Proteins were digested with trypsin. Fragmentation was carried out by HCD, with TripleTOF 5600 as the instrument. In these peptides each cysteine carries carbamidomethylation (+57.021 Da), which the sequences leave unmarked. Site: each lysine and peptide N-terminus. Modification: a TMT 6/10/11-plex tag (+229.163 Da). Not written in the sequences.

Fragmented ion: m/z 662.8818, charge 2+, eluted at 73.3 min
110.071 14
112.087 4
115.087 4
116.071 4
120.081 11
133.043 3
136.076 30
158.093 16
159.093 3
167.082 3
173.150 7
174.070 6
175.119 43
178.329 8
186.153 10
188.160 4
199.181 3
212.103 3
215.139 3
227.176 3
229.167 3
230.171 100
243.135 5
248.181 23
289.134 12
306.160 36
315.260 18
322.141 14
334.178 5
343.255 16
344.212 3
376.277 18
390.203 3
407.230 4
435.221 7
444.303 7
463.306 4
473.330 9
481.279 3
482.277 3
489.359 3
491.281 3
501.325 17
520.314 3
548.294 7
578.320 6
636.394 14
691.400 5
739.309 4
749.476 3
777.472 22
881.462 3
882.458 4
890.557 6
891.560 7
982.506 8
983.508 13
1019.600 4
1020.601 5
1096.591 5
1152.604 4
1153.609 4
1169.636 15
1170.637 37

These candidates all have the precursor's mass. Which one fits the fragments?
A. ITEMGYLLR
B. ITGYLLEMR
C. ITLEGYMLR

Select B (ITGYLLEMR). Matched b and y fragment ions: 5 for A, 10 for B and 5 for C.

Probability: 99%
Ions assigned: 230.171: intact tag, 175.119: y1, 306.160: y2, 136.076: Y immonium, 777.472: b5, 315.260: a1, 501.325: b3, 343.255: b1, 158.093: y1-NH3, 322.141: TGY internal, 289.134: y2-NH3, 473.330: a3, 982.506: y8, 444.303: b2, 890.557: b6, 334.178: GYL internal, 1020.601: b7 isotope, 112.087: R-NH3 immonium, 1019.600: b7, 749.476: a5, 881.462: y7